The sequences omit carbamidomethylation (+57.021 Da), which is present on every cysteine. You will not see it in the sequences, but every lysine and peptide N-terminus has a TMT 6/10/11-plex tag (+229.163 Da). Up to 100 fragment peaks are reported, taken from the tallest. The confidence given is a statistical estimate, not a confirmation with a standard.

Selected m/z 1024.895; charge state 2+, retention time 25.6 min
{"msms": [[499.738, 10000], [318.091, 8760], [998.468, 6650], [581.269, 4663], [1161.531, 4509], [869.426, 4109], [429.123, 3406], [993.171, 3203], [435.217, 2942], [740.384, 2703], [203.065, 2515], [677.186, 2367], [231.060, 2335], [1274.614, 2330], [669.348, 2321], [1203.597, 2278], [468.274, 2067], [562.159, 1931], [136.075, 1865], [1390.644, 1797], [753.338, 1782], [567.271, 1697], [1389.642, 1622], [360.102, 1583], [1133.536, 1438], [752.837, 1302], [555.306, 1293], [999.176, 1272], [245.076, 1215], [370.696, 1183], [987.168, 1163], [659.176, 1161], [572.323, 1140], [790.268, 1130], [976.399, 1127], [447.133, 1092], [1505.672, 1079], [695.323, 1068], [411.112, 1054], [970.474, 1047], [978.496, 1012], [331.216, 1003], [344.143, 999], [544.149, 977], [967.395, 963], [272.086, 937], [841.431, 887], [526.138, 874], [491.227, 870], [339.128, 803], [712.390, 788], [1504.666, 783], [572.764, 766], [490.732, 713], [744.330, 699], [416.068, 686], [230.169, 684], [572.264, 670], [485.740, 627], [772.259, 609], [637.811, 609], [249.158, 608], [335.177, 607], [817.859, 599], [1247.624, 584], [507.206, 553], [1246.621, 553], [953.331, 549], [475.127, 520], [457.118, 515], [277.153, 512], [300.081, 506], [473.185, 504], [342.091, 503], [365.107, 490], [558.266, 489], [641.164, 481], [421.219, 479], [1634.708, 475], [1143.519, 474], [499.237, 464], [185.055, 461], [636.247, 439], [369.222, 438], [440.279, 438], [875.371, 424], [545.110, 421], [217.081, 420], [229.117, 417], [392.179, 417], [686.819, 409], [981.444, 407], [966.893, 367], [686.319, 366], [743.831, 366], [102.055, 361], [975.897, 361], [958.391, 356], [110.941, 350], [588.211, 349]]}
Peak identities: [(416.068, "y3"), (545.110, "y4"), (331.216, "b1"), (468.274, "b2"), (555.306, "b3"), (669.348, "b4"), (740.384, "b5"), (869.426, "b6"), (998.468, "b7"), (499.738, "b7²⁺"), (1161.531, "b8"), (581.269, "b8²⁺"), (1274.614, "b9"), (637.811, "b9²⁺"), (1389.642, "b10"), (695.323, "b10²⁺"), (1504.666, "b11"), (752.837, "b11²⁺"), (203.065, "y2-H3PO4"), (318.091, "y3-H3PO4"), (447.133, "y4-H3PO4"), (562.159, "y5-H3PO4"), (677.186, "y6-H3PO4"), (790.268, "y7-H3PO4"), (953.331, "y8-H3PO4"), (981.444, "b7-NH3"), (490.732, "b7-H2O²⁺"), (491.227, "b7-NH3²⁺"), (1143.519, "b8-H2O"), (572.264, "b8-H2O²⁺"), (686.319, "b10-H2O²⁺"), (743.831, "b11-H2O²⁺"), (744.330, "b11-NH3²⁺"), (440.279, "a2"), (712.390, "a5"), (841.431, "a6"), (970.474, "a7"), (1133.536, "a8"), (1246.621, "a9"), (975.897, "p-H3PO4²⁺"), (217.081, "internal DE-CO"), (229.117, "internal LD"), (231.060, "internal DD"), (245.076, "internal DE"), (249.158, "internal YL-CO"), (277.153, "internal YL"), (342.091, "internal DDE-H2O"), (344.143, "internal LDD"), (360.102, "internal DDE"), (392.179, "internal YLD"), (473.185, "internal LDDE"), (475.127, "internal DDED"), (507.206, "internal YLDD"), (102.055, "imm. E"), (136.075, "imm. Y"), (230.169, "whole tag"), (572.764, "b8-H2O²⁺ isotope"), (686.819, "b10-H2O²⁺ isotope"), (753.338, "b11²⁺ isotope"), (1247.624, "a9 isotope"), (1390.644, "b10 isotope"), (1505.672, "b11 isotope")]
Leading candidate: THSNAEEYLDDEDS(ph)D
Chance of being right: 99%
Lower-ranked matches: none found
Explained intensity: 72% | Backbone bonds with an ion: 12 of 14 | Protein: Osteoclast-stimulating factor 1 (ostf1, Q6TGW5) | Location: 200-214 | Taxon: Danio rerio | Neutral mass: 2047.775 Da | Order taken from the database: D13-D15

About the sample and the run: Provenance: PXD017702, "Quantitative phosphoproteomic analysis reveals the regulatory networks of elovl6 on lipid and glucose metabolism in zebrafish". Sample from Danio rerio. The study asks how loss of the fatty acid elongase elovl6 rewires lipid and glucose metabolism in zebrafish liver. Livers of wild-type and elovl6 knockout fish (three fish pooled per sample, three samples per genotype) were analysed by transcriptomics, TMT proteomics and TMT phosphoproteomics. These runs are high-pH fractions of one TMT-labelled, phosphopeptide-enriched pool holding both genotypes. Experimental condition: material: liver; extract: IMAC phosphopeptide enrichment; tmt mix: wild type and elovl6 knockout livers. Protease used: trypsin. Spectra were recorded on Q Exactive Plus using HCD fragmentation.